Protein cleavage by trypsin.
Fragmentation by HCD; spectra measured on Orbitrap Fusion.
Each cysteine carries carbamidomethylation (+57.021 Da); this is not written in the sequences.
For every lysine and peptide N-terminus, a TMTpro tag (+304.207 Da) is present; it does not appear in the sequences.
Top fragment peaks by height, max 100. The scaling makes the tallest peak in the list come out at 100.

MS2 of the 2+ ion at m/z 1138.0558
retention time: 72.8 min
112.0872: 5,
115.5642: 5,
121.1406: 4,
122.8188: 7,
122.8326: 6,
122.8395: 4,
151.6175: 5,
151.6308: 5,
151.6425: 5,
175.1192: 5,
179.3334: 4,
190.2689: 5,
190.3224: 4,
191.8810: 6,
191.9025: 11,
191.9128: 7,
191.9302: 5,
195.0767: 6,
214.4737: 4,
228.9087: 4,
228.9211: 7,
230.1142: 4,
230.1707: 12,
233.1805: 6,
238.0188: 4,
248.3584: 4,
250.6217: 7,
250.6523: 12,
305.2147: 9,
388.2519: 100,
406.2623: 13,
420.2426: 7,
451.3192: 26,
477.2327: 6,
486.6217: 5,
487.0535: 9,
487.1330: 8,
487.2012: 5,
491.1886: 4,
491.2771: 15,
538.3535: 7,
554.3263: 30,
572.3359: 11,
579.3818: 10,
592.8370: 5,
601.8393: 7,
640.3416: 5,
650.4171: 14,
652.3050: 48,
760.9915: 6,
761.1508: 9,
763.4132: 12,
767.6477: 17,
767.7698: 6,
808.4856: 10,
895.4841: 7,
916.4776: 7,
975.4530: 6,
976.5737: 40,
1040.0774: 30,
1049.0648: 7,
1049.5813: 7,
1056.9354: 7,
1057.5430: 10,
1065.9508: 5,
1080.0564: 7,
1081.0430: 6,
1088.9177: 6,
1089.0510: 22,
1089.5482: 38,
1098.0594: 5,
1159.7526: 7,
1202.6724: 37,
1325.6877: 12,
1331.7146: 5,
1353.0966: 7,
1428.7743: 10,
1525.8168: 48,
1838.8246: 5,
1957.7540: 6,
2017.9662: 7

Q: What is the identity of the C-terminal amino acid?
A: Lysine, symbol K.

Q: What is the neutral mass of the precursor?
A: The calculation (m/z − 1.00728) × 2 returns 2274.097 Da.

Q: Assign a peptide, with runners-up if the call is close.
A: T(+79.97)PS(+79.97)PPEPEPAGTAQK
Chance of being right: 99%
Competing matches: nothing close

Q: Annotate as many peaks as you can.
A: int AGT = 230.1142; whole tag = 305.2147; y1 = 451.3192; y2 = 579.3818; y9-H2O²⁺ = 592.8370; y9²⁺ = 601.8393; y3 = 650.4171; b3-H3PO4 = 652.3050; y12²⁺ = 763.4132; y5 = 808.4856; b6-H3PO4 = 975.4530; y7 = 976.5737; y9 = 1202.6724; y10 = 1331.7146; y11 = 1428.7743; y12 = 1525.8168

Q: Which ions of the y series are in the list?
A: y1, y2, y3, y5, y7, y9, y10, y11 and y12.

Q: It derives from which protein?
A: Breast carcinoma-amplified sequence 1 homolog (Bcas1, Q80YN3), residues 523 to 537.

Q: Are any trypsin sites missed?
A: Missed sites: 0.